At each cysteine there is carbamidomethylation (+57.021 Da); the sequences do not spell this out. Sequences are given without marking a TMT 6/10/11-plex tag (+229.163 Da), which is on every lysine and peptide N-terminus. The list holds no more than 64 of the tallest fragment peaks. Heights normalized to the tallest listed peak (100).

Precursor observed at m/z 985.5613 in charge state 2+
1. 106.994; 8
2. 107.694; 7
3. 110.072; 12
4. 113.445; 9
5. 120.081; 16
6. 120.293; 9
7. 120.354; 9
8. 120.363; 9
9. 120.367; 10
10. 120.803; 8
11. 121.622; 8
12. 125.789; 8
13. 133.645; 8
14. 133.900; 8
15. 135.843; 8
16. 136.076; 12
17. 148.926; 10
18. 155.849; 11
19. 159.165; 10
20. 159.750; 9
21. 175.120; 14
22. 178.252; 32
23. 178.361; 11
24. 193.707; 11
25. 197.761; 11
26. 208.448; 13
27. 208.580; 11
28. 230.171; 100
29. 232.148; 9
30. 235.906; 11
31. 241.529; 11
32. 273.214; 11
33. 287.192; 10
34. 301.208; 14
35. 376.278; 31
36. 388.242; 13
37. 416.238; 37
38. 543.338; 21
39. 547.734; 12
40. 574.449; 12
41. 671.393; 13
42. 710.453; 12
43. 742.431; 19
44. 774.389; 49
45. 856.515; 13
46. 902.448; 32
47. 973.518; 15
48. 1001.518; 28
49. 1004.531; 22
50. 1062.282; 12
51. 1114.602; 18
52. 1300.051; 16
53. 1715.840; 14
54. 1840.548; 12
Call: GEVSGDQVIFGIYK
Certainty: very high, 98%
Not ruled out: none close
Modified residues: only the fixed ones
Molecular formula: C85[13C]8H146N18[15N]2O26
Theoretical neutral mass: 1969.0926 Da
Precursor error: +7.8 ppm
Matched intensity: 44%
Backbone bonds with an ion: 7 of 13
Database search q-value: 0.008
Source protein: Pyridoxamine 5'-phosphate oxidase-related FMN-binding (Dhaf_0013, B8FXX7)
Residues: 36-49
Fragment assignments:
1. 106.994; 8 unassigned
2. 107.694; 7 unassigned
3. 110.072; 12 unassigned
4. 113.445; 9 unassigned
5. 120.081; 16 immonium F
6. 120.293; 9 unassigned
7. 120.354; 9 unassigned
8. 120.363; 9 unassigned
9. 120.367; 10 unassigned
10. 120.803; 8 unassigned
11. 121.622; 8 unassigned
12. 125.789; 8 unassigned
13. 133.645; 8 unassigned
14. 133.900; 8 unassigned
15. 135.843; 8 unassigned
16. 136.076; 12 immonium Y
17. 148.926; 10 unassigned
18. 155.849; 11 unassigned
19. 159.165; 10 unassigned
20. 159.750; 9 unassigned
21. 175.120; 14 unassigned
22. 178.252; 32 unassigned
23. 178.361; 11 unassigned
24. 193.707; 11 unassigned
25. 197.761; 11 unassigned
26. 208.448; 13 unassigned
27. 208.580; 11 unassigned
28. 230.171; 100 cleaved tag
29. 232.148; 9 unassigned
30. 235.906; 11 unassigned
31. 241.529; 11 unassigned
32. 273.214; 11 unassigned
33. 287.192; 10 b1
34. 301.208; 14 unassigned
35. 376.278; 31 y1
36. 388.242; 13 a2
37. 416.238; 37 b2
38. 543.338; 21 unassigned
39. 547.734; 12 unassigned
40. 574.449; 12 unassigned
41. 671.393; 13 unassigned
42. 710.453; 12 unassigned
43. 742.431; 19 unassigned
44. 774.389; 49 b6
45. 856.515; 13 y5
46. 902.448; 32 b7
47. 973.518; 15 a8
48. 1001.518; 28 b8
49. 1004.531; 22 unassigned
50. 1062.282; 12 unassigned
51. 1114.602; 18 b9
52. 1300.051; 16 unassigned
53. 1715.840; 14 unassigned
54. 1840.548; 12 unassigned

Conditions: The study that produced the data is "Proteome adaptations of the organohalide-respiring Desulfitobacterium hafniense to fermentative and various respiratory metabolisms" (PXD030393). Species sampled: Desulfitobacterium hafniense DCB-2. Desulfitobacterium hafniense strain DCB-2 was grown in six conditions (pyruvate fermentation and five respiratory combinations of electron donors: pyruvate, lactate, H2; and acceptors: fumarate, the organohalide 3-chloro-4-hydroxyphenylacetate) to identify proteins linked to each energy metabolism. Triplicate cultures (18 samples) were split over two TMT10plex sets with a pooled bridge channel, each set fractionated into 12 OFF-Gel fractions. Experimental condition: strain: DCB-2; material: cells; extract: OFF-Gel peptide fraction; fraction: 02. Digested with trypsin. Recorded with HCD fragmentation (instrument: Orbitrap Fusion Lumos).